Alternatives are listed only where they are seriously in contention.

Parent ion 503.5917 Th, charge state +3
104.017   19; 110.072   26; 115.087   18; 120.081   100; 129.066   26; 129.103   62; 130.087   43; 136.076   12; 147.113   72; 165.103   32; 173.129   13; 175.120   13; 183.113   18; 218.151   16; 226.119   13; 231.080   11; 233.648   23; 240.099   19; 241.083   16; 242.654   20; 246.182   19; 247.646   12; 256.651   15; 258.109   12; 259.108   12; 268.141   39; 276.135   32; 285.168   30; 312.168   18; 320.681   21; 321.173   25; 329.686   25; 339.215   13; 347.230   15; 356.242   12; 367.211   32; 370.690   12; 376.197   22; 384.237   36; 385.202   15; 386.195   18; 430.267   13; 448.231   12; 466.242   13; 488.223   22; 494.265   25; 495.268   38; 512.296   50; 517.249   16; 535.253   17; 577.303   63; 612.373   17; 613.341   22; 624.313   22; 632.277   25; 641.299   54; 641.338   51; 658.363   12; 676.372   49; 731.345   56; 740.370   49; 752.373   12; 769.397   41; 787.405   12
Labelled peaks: y(1) (147.113), y(5)-CH4SO (577.303), y(1)-H2O (129.103), y(5) (641.299), b(5) (641.338), b(4) (512.296), y(6)-CH4SO (676.372), y(6) (740.370), y(1)-NH3 (130.087), b(6) (769.397), b(2)-NH3 (268.141), b(4)-NH3 (495.268), b(3) (384.237), b(3)-NH3 (367.211), b(2) (285.168), y(4) (494.265), b(5)++ (321.173), b(5)-NH3 (624.313), a(5) (613.341), b(6)-H2O++ (376.197), QE-H2O internal (240.099), y(2) (246.182), b(5)-H2O++ (312.168), y(3) (347.230), b(4)++ (256.651), b(6)++ (385.202), y(4)-CH4SO (430.267), b(4)-H2O++ (247.646), a(3) (356.242), b(6)-NH3 (752.373), QE internal (258.109), y(6)++ (370.690)
Ranked matches: {"QRVQEQVM(ox)M(ox)TVK": 0.99}
Modifications: oxidation on M8 and oxidation on M9; Calculated mass: 1507.7487 Da; Precursor mass error: +3.0 ppm; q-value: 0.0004; From protein: Plakophilin-1 (PKP1, Q13835); Protein positions: 39-50; Measured neutral mass: 1507.753 Da

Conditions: The biological material was derived from Homo sapiens. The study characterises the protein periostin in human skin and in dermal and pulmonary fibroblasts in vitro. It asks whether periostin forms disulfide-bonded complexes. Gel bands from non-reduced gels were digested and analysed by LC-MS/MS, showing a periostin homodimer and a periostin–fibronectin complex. Conditions of this sample: material: pulmonary fibroblasts; fraction: gel band 7; extract: silver-stained gel band, in-gel tryptic digest. Digestion: trypsin. Peptides were fragmented with HCD and the spectra were recorded on Orbitrap Eclipse.